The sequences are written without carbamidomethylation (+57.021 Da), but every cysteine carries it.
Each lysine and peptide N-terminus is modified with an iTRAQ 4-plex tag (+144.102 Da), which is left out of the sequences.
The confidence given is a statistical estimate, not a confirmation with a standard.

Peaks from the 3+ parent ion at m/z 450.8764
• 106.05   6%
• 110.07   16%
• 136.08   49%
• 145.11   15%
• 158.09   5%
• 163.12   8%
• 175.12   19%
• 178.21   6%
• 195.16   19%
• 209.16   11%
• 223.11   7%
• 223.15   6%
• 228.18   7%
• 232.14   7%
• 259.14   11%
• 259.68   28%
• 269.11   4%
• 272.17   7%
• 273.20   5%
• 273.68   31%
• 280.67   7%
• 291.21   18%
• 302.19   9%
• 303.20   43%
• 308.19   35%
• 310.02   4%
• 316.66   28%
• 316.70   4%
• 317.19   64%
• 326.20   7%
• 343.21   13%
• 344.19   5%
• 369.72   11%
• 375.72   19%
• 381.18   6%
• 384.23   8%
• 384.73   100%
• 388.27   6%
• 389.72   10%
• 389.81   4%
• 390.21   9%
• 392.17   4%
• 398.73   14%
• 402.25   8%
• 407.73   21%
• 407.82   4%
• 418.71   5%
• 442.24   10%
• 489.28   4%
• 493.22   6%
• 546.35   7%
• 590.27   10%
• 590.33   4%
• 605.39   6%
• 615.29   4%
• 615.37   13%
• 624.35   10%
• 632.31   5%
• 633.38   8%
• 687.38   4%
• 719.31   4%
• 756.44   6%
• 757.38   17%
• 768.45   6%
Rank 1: TRDDEPTCGR (confidence 90%)
Chemical formula: C49[13C]3H87N18[15N]O21S; Monoisotopic mass: 1349.6116 Da; Precursor mass error: -3.1 ppm; Matched intensity: 15%; Backbone bonds with an ion: 7 of 9; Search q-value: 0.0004; Protein: Adipocyte plasma membrane-associated protein (Apmap, Q9D7N9); Taxon: Mus musculus; Precursor neutral mass: 1349.607 Da; Stretches of unproven order: T1-D3
Fragment assignments:
• 106.05   6% = none
• 110.07   16% = none
• 136.08   49% = none
• 145.11   15% = tag ion
• 158.09   5% = y1-NH3
• 163.12   8% = none
• 175.12   19% = y1
• 178.21   6% = none
• 195.16   19% = none
• 209.16   11% = none
• 223.11   7% = none
• 223.15   6% = none
• 228.18   7% = none
• 232.14   7% = y2
• 259.14   11% = b3 2+
• 259.68   28% = none
• 269.11   4% = none
• 272.17   7% = none
• 273.20   5% = none
• 273.68   31% = none
• 280.67   7% = none
• 291.21   18% = none
• 302.19   9% = none
• 303.20   43% = none
• 308.19   35% = none
• 310.02   4% = none
• 316.66   28% = b4 2+
• 316.70   4% = none
• 317.19   64% = none
• 326.20   7% = none
• 343.21   13% = none
• 344.19   5% = none
• 369.72   11% = none
• 375.72   19% = none
• 381.18   6% = b5 2+
• 384.23   8% = none
• 384.73   100% = none
• 388.27   6% = none
• 389.72   10% = none
• 389.81   4% = none
• 390.21   9% = none
• 392.17   4% = y3
• 398.73   14% = none
• 402.25   8% = none
• 407.73   21% = none
• 407.82   4% = none
• 418.71   5% = none
• 442.24   10% = none
• 489.28   4% = none
• 493.22   6% = y4
• 546.35   7% = none
• 590.27   10% = y5
• 590.33   4% = none
• 605.39   6% = none
• 615.29   4% = b4-NH3
• 615.37   13% = none
• 624.35   10% = none
• 632.31   5% = b4
• 633.38   8% = none
• 687.38   4% = none
• 719.31   4% = y6
• 756.44   6% = none
• 757.38   17% = none
• 768.45   6% = none

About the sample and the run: The sample was prepared from Mus musculus. Pooled sperm proteins reduced with DTT, alkylated with iodoacetamide, trypsin digested overnight, iTRAQ labelled; analysed on a Q Exactive. Sample details: material: sperm; itraq mix: Cmtm4 knockout and wild type. The peptides come from proteins digested with trypsin. Measured on Q Exactive.